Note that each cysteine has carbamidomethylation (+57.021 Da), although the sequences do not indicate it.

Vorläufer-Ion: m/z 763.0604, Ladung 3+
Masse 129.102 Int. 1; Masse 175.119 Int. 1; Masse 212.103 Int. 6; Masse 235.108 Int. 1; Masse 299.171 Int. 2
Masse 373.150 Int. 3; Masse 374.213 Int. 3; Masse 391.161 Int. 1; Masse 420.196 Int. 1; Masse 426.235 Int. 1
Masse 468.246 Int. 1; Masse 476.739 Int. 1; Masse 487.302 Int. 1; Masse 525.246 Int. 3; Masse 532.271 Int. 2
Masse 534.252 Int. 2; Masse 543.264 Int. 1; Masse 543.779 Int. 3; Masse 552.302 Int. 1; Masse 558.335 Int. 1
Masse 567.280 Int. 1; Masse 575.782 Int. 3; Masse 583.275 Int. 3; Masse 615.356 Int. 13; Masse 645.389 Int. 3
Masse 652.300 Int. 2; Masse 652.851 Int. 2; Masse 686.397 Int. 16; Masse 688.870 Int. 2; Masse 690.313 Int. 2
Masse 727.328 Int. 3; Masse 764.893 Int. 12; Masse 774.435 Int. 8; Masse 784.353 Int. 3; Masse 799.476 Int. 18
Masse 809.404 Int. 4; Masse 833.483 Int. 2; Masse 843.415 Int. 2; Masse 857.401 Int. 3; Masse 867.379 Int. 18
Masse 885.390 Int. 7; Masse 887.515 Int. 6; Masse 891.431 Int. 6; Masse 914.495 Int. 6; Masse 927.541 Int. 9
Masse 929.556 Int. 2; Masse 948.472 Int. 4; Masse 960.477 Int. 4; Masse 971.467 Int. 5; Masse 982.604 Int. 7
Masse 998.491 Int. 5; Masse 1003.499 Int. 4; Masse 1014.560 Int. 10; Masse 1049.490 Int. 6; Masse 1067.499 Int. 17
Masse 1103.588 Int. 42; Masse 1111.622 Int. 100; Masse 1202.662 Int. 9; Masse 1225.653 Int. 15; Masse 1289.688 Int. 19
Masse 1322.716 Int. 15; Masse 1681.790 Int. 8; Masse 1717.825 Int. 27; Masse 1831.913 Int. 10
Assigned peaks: {"129.10": "y1-H2O", "468.25": "b4", "534.25": "b11-H2O 2+", "543.26": "b11 2+", "543.78": "y9-NH3 2+", "552.30": "y9 2+", "583.28": "b5", "645.39": "y5", "727.33": "b7", "774.44": "y6", "784.35": "b8", "857.40": "a9", "867.38": "b9-H2O", "885.39": "b9", "887.52": "y7", "998.49": "b10", "1067.50": "b11-H2O", "1103.59": "y9", "1202.66": "y10", "1289.69": "y11"}
Putative IDs:
* (-17.03)-QIDKDGSGTISVSELEQELKK, probability 0.99
Molecular formula: C97H163N25O38 | Mass error: +0.1 ppm | Share of listed intensity explained: 31% | Cleavages seen: 11 of 20 | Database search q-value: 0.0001 | Protein's organism: Chlamydomonas reinhardtii | Observed mass: 2286.159 Da

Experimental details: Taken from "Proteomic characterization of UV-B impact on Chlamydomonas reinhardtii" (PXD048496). organism=Chlamydomonas reinhardtii. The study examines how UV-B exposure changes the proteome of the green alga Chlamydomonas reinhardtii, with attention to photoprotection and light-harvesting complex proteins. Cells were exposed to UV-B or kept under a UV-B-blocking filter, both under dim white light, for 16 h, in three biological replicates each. Recorded for this sample: material: cells, membrane-enriched pellet; treatment: control (UV-B blocked); time: 16 h; medium: High Salt Medium. Peptides were produced with trypsin as the protease. The instrument in this experiment was Q Exactive HF.